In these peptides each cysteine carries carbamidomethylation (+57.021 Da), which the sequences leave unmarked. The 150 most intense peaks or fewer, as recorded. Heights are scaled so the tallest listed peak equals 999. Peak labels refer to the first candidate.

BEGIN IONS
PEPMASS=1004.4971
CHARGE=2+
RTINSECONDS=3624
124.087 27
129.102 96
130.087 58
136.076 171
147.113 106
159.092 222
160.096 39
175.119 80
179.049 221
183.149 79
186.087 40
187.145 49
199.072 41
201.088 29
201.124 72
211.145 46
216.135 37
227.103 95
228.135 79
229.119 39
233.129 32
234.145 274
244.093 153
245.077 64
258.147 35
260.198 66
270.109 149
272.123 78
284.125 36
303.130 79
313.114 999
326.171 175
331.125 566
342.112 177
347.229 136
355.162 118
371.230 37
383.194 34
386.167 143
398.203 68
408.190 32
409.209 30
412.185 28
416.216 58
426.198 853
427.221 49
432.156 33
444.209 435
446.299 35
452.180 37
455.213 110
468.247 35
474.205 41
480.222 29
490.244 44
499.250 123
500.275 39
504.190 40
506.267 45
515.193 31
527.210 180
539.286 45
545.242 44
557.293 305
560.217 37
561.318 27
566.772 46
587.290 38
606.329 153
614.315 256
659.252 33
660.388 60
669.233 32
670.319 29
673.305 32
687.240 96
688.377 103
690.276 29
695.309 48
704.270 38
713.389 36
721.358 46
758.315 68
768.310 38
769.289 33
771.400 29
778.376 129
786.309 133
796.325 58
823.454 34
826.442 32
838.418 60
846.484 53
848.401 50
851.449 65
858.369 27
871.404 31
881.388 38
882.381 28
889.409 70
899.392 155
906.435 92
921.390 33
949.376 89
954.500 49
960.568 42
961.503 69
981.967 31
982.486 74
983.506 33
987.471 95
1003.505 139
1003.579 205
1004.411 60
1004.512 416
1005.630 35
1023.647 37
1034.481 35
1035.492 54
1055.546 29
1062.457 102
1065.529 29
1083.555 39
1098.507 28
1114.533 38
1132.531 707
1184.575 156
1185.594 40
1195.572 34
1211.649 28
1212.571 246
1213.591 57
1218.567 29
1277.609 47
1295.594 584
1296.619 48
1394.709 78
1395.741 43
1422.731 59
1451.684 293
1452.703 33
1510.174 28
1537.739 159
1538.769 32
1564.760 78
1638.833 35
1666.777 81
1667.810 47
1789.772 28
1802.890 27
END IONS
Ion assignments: y1 = 147.11, y2 = 234.15, y3 = 347.23, y4 = 446.30, y5 = 606.33, y6 = 721.36, y7 = 778.38, y8 = 906.44, y10 = 1132.53, y10++ = 566.77, y11 = 1295.59, y13 = 1451.68, y14 = 1564.76, b2 = 244.09, b3 = 331.13, b4 = 444.21, b5 = 557.29, b6 = 614.32, b7 = 713.39, y1-H2O = 129.10, y1-NH3 = 130.09, y2-H2O = 216.14, y8-NH3 = 889.41, b3-H2O = 313.11, b4-H2O = 426.20, b5-H2O = 539.29, a3 = 303.13, a4 = 416.22, int. QG = 186.09, int. SL = 201.12, int. PE = 227.10, int. PEQ = 355.16, int. SLIG = 371.23, int. PEQG = 412.19, int. GDCV = 432.16, int. PEQGD = 527.21, int. PEQGDC = 687.24, imm Y = 136.08
Peptide matches:
* [+43.0058]-AESLIGVYPEQGDCVISK (90%)
Modified residues: carbamylation on the N-terminus; Source protein: Structural maintenance of chromosomes protein 1A (SMC1A, Q14683); Species: Homo sapiens; Neutral mass: 2006.980 Da

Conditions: Origin (species): Homo sapiens. Proteolysis was carried out with trypsin. Peptides were fragmented with HCD.